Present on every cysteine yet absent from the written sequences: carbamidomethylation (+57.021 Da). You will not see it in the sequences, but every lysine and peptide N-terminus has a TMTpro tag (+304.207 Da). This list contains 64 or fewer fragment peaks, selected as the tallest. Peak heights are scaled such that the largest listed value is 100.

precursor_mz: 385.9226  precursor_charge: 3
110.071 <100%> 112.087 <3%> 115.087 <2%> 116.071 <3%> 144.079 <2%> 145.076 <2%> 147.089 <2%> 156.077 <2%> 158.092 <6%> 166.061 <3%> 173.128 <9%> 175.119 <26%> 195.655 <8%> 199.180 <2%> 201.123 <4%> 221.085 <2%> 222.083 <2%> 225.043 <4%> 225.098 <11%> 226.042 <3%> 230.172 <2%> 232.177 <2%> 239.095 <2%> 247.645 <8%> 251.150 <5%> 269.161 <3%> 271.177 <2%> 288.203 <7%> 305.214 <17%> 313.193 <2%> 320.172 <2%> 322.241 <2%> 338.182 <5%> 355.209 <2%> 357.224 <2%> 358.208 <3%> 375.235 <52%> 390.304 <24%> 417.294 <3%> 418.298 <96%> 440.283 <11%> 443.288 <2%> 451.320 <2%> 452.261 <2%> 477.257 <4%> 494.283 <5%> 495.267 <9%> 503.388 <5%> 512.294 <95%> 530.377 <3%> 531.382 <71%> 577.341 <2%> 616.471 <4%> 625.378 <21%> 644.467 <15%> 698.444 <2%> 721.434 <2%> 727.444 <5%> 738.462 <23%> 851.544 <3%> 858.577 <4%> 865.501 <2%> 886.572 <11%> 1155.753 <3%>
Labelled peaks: 175.119 is y1 +R | 288.203 is y2 +L | 375.235 is y3 +S | 512.294 is y4 +H | 625.378 is y5 +I | 313.193 is y5++ | 738.462 is y6 +L | 418.298 is b1 +I | 531.382 is b2 +L | 644.467 is b3 +I | 158.092 is y1-NH3 | 271.177 is y2-NH3 | 357.224 is y3-H2O | 358.208 is y3-NH3 | 494.283 is y4-H2O | 495.267 is y4-NH3 | 247.645 is y4-H2O++ | 721.434 is y6-NH3 | 390.304 is a1 | 503.388 is a2 | 616.471 is a3 | 1155.753 is parent | 173.128 is int. SL-CO | 201.123 is int. SL | 225.098 is int. HS | 251.150 is int. IH | 320.172 is int. IHS-H2O | 338.182 is int. IHS | 110.071 is H immonium | 112.087 is R-NH3 immonium | 305.214 is cleaved tag
ID: ILIHSLR
Estimated confidence: tentative, 40%
Other contenders: ILLHSLR (tentative, 40%); LLLHSLR (doubtful, 5%); LLIHSLR (doubtful, 5%)
Precursor neutral mass: 1154.746 Da

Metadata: The sample material stems from Rattus norvegicus. Digestion enzyme: trypsin. MS used: Q Exactive HF.